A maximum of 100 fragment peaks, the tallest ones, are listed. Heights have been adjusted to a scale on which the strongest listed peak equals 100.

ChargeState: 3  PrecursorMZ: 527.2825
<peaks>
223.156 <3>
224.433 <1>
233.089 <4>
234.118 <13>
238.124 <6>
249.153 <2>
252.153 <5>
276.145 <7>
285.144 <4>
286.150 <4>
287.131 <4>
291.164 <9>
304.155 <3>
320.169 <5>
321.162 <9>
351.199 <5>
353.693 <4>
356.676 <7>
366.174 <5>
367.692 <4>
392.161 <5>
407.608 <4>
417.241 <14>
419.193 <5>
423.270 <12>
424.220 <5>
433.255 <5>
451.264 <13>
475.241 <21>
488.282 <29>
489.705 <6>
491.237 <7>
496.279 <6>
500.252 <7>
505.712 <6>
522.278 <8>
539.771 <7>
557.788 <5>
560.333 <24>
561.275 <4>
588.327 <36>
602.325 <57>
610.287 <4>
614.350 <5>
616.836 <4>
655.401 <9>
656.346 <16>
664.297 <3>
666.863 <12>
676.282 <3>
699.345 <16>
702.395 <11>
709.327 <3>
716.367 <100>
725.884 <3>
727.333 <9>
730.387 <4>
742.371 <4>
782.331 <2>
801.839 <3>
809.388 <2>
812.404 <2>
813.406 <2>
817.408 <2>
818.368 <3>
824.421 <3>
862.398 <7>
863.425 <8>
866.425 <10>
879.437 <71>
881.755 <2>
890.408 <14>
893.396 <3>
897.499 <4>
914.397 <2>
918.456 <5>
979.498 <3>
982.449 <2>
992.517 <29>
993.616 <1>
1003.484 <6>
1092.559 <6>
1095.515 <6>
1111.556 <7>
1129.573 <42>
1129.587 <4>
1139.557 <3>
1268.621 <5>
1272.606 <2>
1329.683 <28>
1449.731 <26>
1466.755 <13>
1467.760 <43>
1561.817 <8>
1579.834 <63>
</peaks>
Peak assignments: y3+ = 417.241, y4+ = 488.282, y5+ = 602.325, y6+ = 716.367, y7+ = 879.437, y8+ = 992.517, y9+ = 1129.573, y11+ = 1329.683, y12+ = 1466.755, b4+ = 451.264, b5+ = 588.327, b9+ = 1092.559, y2-H2O+ = 286.150, y2-NH3+ = 287.131, y6-NH3+ = 699.345, y7-NH3+ = 862.398, y9-H2O+ = 1111.556, y11-H2O++ = 656.346, y12-NH3+ = 1449.731, b4-H2O+ = 433.255, a2+ = 223.156, a4+ = 423.270, a5+ = 560.333, parent+ = 1579.834, int(HTVH) = 475.241
Rank 1: LHTVHLYNNALER
Certainty: secure
Alternatives: -
Modified residues: none
Elemental formula: C70H110N22O20
Mass error: -0.6 ppm
Share of listed intensity explained: 62%
Bonds covered: 9 of 12
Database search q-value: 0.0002
Protein's organism: Homo sapiens
Observed mass: 1578.826 Da

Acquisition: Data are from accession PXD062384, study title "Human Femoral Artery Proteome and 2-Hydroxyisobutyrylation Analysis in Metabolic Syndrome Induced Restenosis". Source species: Homo sapiens. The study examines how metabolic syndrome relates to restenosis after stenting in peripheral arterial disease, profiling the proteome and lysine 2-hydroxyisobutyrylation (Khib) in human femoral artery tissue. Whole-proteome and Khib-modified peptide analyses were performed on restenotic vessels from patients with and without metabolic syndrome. Digestion enzyme: trypsin. Instrument for these spectra: timsTOF Pro. Charge deconvolution was applied to those fragments whose charge was readable.